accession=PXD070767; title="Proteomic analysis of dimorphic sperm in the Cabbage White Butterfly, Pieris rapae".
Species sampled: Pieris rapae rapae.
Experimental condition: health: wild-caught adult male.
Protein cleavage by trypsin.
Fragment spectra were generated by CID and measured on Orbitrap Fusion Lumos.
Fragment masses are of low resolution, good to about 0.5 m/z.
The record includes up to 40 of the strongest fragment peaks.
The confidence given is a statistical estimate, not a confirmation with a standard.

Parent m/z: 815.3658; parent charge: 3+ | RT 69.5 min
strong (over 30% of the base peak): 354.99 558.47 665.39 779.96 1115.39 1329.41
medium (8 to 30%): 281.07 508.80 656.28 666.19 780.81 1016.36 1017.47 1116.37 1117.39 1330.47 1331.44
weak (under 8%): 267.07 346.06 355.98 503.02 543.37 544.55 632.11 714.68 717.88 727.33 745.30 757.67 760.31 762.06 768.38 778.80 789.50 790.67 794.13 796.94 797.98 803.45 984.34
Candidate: (+57.02)-IGEQFQQQVPFTC(+57.02)SDC(+57.02)SVEK (35%)
Observed mass: 2443.076 Da
Labelled peaks: y(11)^2+ 665.39, b(9)^2+ 558.47, b(9) 1115.39, y(11) 1329.41, y(11) isotope 1330.47, b(9) isotope 1116.37, b(8)^2+ 508.80, b(8) 1016.36, y(11)-H2O^2+ 656.28, b(8) isotope 1017.47, y(8) 984.34, y(12)^2+ 714.68, y(9)^2+ 543.37, b(5) 632.11, y(13)^2+ 778.80, b(6) 760.31